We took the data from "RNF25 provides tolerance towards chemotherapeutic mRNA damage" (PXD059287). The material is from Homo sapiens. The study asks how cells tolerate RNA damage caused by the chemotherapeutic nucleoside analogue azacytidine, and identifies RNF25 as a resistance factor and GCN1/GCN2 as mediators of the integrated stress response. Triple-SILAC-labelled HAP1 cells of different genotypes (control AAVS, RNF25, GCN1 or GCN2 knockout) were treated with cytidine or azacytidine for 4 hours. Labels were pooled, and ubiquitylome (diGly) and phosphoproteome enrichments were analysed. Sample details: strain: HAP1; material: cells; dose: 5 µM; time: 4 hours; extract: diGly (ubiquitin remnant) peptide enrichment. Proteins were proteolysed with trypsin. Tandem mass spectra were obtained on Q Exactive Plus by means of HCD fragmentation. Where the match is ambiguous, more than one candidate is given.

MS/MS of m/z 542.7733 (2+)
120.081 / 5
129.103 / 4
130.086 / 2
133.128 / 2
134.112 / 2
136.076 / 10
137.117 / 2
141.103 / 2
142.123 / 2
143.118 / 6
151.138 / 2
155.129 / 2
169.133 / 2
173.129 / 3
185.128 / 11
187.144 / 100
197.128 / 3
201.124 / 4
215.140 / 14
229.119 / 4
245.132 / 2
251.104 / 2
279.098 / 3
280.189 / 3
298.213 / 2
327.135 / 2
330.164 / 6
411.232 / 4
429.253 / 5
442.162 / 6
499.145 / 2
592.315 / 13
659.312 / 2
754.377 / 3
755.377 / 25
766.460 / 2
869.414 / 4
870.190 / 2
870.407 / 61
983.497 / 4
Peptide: TLDYYMLR(+10.01) (almost certain, 99%)
Mods: a heavy SILAC label on R8 | Calculated monoisotopic mass: 1083.5298 Da | Taxon: Homo sapiens | Order taken from the database: none
Fragment annotation:
m/z 136.076: immonium Y
m/z 185.128: y1
m/z 187.144: a2
m/z 197.128: b2-H2O
m/z 201.124: int(LD-CO)
m/z 215.140: b2
m/z 229.119: int(LD)
m/z 245.132: int(ML)
m/z 251.104: int(DY-CO)
m/z 279.098: int(DY)
m/z 298.213: y2
m/z 327.135: int(YY)
m/z 330.164: b3
m/z 429.253: y3
m/z 442.162: int(DYY)
m/z 592.315: y4
m/z 755.377: y5
m/z 870.407: y6
m/z 983.497: y7